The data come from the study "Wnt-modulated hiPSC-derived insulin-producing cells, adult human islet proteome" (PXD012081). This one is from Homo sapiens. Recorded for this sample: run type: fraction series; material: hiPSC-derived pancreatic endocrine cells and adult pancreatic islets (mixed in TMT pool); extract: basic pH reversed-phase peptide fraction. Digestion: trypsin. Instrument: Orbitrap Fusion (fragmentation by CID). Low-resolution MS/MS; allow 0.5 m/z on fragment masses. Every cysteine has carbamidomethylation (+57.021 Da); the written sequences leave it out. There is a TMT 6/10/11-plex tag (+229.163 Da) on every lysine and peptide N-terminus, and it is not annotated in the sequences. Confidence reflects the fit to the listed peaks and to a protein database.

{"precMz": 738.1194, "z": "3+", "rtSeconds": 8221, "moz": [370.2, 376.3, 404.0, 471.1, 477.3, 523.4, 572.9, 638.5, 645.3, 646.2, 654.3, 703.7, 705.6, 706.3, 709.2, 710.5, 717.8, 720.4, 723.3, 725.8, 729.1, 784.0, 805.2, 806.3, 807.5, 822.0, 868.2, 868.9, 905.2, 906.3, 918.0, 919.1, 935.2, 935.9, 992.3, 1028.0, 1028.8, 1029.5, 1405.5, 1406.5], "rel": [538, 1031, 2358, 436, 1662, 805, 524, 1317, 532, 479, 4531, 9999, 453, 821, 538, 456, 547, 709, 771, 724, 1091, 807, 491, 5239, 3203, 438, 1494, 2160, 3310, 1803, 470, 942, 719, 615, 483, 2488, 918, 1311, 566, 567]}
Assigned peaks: 376.3 = y1+ +K, 477.3 = y2+ +T, 706.3 = y4+ +ND, 822.0 = y13++, 935.9 = y15++ +NI, 868.9 = b14++, 919.1 = b15++ +T
First choice: LNILTRPSGILVNDTK
Reliability: probable
Monoisotopic mass: 2211.3356 Da
Error: +0.3 ppm
Share of listed intensity explained: 13%
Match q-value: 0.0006
Taxon: Homo sapiens
Precursor neutral mass: 2211.336 Da